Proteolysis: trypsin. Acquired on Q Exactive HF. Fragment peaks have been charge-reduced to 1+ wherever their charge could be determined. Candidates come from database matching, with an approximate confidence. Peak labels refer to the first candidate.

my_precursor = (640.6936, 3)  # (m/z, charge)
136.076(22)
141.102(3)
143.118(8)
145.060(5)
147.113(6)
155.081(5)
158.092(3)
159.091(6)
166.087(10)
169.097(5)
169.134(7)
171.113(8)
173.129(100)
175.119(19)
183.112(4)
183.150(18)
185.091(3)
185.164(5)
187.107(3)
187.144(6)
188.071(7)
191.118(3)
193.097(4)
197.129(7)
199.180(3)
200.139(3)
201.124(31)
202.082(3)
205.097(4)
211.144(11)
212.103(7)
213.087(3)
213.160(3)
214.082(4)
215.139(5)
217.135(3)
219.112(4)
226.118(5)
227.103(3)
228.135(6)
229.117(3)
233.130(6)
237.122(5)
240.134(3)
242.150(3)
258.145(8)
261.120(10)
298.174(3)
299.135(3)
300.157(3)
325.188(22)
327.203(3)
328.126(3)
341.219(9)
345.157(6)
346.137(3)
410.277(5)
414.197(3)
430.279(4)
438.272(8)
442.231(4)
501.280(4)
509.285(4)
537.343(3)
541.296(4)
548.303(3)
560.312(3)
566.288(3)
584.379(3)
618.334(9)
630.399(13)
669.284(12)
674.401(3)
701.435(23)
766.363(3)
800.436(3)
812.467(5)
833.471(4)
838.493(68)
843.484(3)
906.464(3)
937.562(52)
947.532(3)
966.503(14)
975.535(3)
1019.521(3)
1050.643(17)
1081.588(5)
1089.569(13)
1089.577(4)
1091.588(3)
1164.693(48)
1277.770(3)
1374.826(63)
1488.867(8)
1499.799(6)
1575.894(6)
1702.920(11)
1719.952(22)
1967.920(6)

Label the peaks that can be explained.
175.119: y1; 430.279: y4; 630.399: y6; 701.435: y7; 838.493: y8; 937.562: y9; 1050.643: y10; 1164.693: y11; 1277.770: y12; 1374.826: y13; 1488.867: y14; 1575.894: y15; 1719.952: y17; 201.124: b2; 258.145: b3; 158.092: y1-NH3; 1702.920: y17-NH3; 183.112: b2-H2O; 240.134: b3-H2O; 414.197: b5-H2O; 966.503: b10-NH3; 173.129: a2; 143.118: internal LG-CO; 145.060: internal GS; 171.113: internal LG; 183.150: internal PI-CO; 185.164: internal IV-CO; 200.139: internal IN-CO; 202.082: internal SN; 211.144: internal PI; 212.103: internal NP; 213.160: internal IV; 228.135: internal IN; 242.150: internal VAA; 299.135: internal SNP; 325.188: internal NPI; 327.203: internal NIV; 341.219: internal INI; 346.137: internal GSSN; 438.272: internal PINI; 537.343: internal PINIV; 674.401: internal PINIVH

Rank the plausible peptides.
SLGSSNPINIVHATVAALR
Certainty: 99%

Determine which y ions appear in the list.
y1, y4, y6, y7, y8, y9, y10, y11, y12, y13, y14, y15 and y17.

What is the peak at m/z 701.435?
At m/z 701.435 the ion is y7, which denotes the last 7 residues (ATVAALR), charge 1+.